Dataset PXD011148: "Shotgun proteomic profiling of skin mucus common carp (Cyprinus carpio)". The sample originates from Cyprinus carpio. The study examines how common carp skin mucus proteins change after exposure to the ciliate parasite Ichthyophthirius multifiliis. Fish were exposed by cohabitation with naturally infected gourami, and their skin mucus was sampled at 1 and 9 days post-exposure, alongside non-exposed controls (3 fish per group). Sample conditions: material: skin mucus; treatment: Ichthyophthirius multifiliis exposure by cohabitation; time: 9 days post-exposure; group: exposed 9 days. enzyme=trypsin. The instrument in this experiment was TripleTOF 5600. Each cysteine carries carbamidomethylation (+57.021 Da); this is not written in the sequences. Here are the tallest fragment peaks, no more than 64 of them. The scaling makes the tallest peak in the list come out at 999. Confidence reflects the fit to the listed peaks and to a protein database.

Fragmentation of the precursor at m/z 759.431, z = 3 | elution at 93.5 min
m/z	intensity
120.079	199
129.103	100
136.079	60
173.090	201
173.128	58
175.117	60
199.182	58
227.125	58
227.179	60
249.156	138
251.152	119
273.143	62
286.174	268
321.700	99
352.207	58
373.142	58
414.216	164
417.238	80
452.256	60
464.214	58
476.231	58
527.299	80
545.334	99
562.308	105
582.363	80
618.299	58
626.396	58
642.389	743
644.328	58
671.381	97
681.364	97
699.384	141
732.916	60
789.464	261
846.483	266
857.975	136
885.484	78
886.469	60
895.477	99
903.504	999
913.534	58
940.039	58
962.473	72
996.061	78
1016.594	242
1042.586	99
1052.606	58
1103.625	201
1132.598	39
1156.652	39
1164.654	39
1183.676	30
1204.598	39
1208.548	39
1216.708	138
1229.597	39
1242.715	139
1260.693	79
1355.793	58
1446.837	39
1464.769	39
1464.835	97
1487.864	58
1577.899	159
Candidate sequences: {"TALLYHLTFLSLGGFPKLER": "99%"}
Modifications: none; Theoretical neutral mass: 2275.2729 Da; Explained intensity: 73%; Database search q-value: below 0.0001
Fragment ions: 175.117 y1 +R; 417.238 y3 +LE; 545.334 y4 +K; 642.389 y5 +P; 321.700 y5++; 789.464 y6 +F; 846.483 y7 +G; 903.504 y8 +G; 452.256 y8++; 1016.594 y9 +L; 1103.625 y10 +S; 1216.708 y11 +L; 1464.835 y13 +TF; 732.916 y13++; 1577.899 y14 +L; 857.975 y15++ +H; 996.061 y17++ +LY; 1052.606 y18++ +L; 173.090 b2 +TA; 286.174 b3 +L; 699.384 b6 +LYH; 1260.693 b11; 885.484 y8-H2O; 886.469 y8-NH3; 1446.837 y13-H2O; 681.364 b6-H2O; 1042.586 b9-H2O; 1355.793 b12-H2O; 251.152 HL internal; 414.216 LYH internal; 527.299 LLYH internal; 120.079 immonium F